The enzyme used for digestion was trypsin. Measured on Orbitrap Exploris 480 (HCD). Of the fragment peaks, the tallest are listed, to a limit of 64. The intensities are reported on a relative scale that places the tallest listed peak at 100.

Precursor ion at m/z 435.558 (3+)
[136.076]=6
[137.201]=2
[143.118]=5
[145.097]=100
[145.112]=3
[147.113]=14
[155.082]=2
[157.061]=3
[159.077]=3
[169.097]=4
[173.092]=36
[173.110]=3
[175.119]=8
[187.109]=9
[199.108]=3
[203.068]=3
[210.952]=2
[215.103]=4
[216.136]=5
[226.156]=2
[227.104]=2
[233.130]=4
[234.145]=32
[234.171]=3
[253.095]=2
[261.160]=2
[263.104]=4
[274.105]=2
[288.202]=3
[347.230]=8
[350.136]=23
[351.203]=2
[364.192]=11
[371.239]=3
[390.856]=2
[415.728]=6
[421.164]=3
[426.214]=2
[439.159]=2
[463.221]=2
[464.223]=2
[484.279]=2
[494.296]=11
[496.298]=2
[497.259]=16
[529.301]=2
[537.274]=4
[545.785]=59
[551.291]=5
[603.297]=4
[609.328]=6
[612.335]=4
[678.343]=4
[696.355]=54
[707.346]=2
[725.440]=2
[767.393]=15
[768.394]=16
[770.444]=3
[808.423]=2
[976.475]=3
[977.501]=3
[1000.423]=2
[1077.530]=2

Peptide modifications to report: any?
Nope.

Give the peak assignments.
[(545.785, "y8^2"), (497.259, "y7^2"), (364.192, "y8^3"), (187.109, "a2"), (175.119, "y1"), (136.076, "imm Y"), (415.728, "y6^2"), (603.297, "y9^2"), (537.274, "y8-NH3^2"), (215.103, "b2"), (976.475, "y7-NH3"), (288.202, "y2"), (351.203, "y5^2"), (1000.423, "b8-NH3")]

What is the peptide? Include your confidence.
VDPYEREQLR 0.99
Probably co-isolated: TASDFISK, charge 2, m/z 434.72; its peaks: y1 147.113, b2 173.092, y2 234.145, y3 347.230, y4 494.296, y5 609.328, y6 696.355, y7 767.393